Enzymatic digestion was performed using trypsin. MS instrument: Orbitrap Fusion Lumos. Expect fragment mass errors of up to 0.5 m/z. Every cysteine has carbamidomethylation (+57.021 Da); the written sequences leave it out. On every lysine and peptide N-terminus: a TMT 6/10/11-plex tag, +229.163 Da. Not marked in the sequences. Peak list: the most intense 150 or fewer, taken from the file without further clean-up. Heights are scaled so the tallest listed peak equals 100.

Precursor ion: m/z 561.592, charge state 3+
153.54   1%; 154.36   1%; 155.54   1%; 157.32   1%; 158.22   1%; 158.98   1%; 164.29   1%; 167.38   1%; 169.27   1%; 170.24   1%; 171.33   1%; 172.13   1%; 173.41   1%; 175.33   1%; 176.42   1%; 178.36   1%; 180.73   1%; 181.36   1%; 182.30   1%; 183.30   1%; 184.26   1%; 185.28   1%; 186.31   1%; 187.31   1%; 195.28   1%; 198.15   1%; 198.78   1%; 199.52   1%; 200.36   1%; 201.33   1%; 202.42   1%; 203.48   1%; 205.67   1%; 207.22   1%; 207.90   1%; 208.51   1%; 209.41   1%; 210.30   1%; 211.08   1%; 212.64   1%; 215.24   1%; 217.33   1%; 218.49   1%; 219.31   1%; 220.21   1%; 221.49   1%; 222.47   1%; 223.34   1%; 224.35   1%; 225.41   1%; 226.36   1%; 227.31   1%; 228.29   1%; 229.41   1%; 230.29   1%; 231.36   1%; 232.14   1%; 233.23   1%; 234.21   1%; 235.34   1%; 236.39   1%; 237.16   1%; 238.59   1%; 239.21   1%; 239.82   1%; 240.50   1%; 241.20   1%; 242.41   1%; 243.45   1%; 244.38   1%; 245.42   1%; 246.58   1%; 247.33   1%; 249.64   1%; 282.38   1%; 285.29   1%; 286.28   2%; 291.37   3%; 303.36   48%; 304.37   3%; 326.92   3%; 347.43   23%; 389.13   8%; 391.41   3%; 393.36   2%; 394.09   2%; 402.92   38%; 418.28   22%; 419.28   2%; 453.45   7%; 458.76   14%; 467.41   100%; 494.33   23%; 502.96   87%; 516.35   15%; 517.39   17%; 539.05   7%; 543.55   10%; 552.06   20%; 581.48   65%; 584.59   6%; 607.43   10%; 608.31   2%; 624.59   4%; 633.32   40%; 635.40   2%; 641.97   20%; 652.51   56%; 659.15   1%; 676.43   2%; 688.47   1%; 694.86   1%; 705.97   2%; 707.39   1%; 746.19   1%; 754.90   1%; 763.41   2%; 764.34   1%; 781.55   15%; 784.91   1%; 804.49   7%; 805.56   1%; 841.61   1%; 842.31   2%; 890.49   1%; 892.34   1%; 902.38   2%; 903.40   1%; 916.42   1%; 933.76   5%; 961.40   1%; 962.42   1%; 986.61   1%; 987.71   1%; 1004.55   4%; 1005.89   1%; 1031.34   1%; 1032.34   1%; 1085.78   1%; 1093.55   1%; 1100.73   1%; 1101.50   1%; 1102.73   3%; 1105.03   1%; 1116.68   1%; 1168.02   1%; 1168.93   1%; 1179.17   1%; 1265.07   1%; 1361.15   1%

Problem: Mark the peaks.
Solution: 303.36: y2, 418.28: y3, 581.48: y4, 291.37: y4 2+, 652.51: y5, 326.92: y5 2+, 781.55: y6, 391.41: y6 2+, 539.05: y8 2+, 393.36: b1, 494.33: b2, 607.43: b3, 516.35: b6 2+, 1102.73: b7, 552.06: b7 2+, 633.32: b8 2+, 286.28: y2-NH3, 676.43: b4-H3PO4, 804.49: b5-H3PO4, 402.92: b5-H3PO4 2+, 933.76: b6-H3PO4, 467.41: b6-H3PO4 2+, 1004.55: b7-H3PO4, 502.96: b7-H3PO4 2+, 584.59: b8-H3PO4 2+, 624.59: b8-H2O 2+, 641.97: b9-H3PO4 2+, 419.28: y3 iso1, 608.31: b3 iso1, 805.56: b5-H3PO4 iso1

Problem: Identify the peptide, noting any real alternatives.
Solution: YTIS[+79.9663]QEAYDQR
Est. probability: 99%
Competing matches: none found

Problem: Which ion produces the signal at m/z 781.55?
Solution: m/z: 781.55 | Ion: y6 | Description: the last 6 residues (EAYDQR), charge 1+

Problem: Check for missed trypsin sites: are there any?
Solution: No, none.